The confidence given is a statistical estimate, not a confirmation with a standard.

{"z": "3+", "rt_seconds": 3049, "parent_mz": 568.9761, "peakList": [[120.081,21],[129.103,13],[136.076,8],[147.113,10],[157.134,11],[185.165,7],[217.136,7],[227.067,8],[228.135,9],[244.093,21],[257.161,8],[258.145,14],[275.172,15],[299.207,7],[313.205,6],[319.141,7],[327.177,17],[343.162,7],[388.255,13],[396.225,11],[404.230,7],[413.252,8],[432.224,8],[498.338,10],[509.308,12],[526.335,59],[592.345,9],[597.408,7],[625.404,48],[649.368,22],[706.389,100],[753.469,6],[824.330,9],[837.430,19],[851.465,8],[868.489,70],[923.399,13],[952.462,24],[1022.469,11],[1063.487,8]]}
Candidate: KGINIVQDMGGGFLQK
Conf.: almost certain, 99%
Modifications: none
Elemental formula: C75H125N21O22S
Theoretical neutral mass: 1703.9029 Da
Mass error: +2.1 ppm
Bond coverage: 12 of 15
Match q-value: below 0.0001
Protein match: PTS mannose transporter subunit IID (manZ, A0A6L9JXA6)
Protein positions: 179-194
Taxon: Photorhabdus laumondii
Measured neutral mass: 1703.906 Da
Order taken from the database: K1-I3, G12-F13
Peak identities: 147.113 = y1, 275.172 = y2, 388.255 = y3, 592.345 = y5, 649.368 = y6, 706.389 = y7, 837.430 = y8, 952.462 = y9, 299.207 = b3, 413.252 = b4, 526.335 = b5, 625.404 = b6, 313.205 = b6²⁺, 753.469 = b7, 868.489 = b8, 129.103 = y1-H2O, 257.161 = y2-H2O, 258.145 = y2-NH3, 1063.487 = y10-NH3, 396.225 = b4-NH3, 509.308 = b5-NH3, 851.465 = b8-NH3, 498.338 = a5, 597.408 = a6, 228.135 = int IN, 244.093 = int QD, 319.141 = int GGGF, 343.162 = int VQD, 120.081 = imm. F

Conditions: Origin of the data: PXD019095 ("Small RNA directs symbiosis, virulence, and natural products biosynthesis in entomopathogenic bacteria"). Sample: Photorhabdus laumondii. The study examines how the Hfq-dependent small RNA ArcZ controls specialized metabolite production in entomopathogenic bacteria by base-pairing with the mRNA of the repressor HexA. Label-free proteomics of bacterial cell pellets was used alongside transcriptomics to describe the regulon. Cleaved with trypsin. For these measurements the instrument was Q Exactive.